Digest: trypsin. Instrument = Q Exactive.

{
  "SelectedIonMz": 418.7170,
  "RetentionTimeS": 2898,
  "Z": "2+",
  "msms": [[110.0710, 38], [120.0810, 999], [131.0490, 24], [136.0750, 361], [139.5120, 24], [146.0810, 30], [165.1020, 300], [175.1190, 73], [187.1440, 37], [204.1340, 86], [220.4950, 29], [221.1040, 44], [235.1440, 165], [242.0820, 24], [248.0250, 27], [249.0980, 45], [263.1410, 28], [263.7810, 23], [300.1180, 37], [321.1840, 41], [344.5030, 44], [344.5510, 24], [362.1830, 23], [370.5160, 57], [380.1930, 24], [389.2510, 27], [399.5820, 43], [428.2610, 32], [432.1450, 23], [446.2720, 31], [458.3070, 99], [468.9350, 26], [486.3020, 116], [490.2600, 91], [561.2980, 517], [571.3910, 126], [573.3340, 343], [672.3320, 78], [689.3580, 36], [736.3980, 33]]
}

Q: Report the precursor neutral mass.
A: The expression (m/z − 1.00728) × 2 evaluates to 835.419 Da.

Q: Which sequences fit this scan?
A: FQASLRD
Match confidence: 95%

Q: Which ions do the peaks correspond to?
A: Imm-F 120.0810, internal ASLR 428.2610, y4 490.2600, y5 561.2980, y6-NH3 672.3320, y6 689.3580

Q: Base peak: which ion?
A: Ion: Imm-F. m/z: 120.0810. Corresponds to the immonium ion of phenylalanine.

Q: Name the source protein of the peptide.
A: Phenylalanine--tRNA ligase beta subunit (pheT, Q8XE32, Escherichia coli), residues 789 to 795.

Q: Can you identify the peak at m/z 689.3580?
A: At m/z 689.3580: y6, corresponding to the last 6 residues (QASLRD), charge 1+.